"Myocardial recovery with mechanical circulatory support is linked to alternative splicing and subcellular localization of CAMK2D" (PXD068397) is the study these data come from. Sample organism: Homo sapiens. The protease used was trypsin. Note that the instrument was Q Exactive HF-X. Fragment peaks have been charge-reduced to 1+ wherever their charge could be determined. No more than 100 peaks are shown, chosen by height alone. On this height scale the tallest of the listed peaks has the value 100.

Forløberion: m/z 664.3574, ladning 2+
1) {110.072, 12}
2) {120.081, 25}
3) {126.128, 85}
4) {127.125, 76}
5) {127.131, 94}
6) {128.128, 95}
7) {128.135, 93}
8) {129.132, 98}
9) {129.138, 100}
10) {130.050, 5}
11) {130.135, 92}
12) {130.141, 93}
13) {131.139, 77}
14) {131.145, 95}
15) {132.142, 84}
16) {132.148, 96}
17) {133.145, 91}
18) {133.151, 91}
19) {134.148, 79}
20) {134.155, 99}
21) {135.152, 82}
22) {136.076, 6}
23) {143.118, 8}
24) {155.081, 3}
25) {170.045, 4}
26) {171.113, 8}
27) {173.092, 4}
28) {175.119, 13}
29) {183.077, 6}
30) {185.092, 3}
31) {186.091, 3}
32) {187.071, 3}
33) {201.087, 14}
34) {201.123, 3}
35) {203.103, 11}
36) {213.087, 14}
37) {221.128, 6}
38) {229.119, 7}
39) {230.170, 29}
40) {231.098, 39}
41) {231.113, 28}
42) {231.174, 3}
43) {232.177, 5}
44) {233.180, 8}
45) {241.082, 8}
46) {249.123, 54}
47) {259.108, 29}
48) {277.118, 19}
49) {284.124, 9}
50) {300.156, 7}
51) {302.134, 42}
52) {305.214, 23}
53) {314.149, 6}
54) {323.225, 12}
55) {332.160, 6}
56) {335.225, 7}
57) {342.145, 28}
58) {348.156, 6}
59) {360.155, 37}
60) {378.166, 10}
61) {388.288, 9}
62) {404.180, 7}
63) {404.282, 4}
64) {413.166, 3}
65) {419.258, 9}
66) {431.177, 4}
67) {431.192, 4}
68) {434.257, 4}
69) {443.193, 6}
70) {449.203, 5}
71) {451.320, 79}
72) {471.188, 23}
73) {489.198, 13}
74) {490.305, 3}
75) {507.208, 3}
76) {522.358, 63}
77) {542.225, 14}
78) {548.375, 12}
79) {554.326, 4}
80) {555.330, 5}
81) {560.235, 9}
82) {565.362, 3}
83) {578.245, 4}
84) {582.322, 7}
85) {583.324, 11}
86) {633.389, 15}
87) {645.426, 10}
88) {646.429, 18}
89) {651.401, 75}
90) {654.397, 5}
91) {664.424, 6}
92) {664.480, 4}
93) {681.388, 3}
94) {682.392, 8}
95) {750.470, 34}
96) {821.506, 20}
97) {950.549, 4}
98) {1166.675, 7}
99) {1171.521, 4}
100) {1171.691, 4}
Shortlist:
1. EFTEAVEAK[+304.2071], 0.99
Mass error: +0.8 ppm
Intensity explained: 85%
Bonds covered: 7 of 8
Protein match: Prohibitin 1 (PHB1, P35232)
Protein's organism: Homo sapiens
Observed mass: 1326.700 Da
Fragment annotation:
451.320 → y1
522.358 → y2
651.401 → y3
750.470 → y4
821.506 → y5
950.549 → y6
277.118 → b2
378.166 → b3
507.208 → b4
578.245 → b5
633.389 → y3-H2O
259.108 → b2-H2O
360.155 → b3-H2O
489.198 → b4-H2O
560.235 → b5-H2O
249.123 → a2
143.118 → AV-CO internal
171.113 → AV internal
173.092 → EA-CO internal
183.077 → EA-H2O internal
201.087 → EA internal
201.123 → VE-CO internal
203.103 → TE-CO internal
213.087 → TE-H2O internal
229.119 → VE internal
231.098 → TE internal
284.124 → TEA-H2O internal
300.156 → EAV internal
302.134 → TEA internal
449.203 → FTEA internal
120.081 → imm F
305.214 → intact tag
126.128 → reporter
127.125 → reporter
127.131 → reporter
128.128 → reporter
128.135 → reporter
129.132 → reporter
129.138 → reporter
130.135 → reporter
130.141 → reporter
131.139 → reporter
131.145 → reporter
132.142 → reporter
132.148 → reporter
133.145 → reporter
133.151 → reporter
134.148 → reporter
134.155 → reporter
135.152 → reporter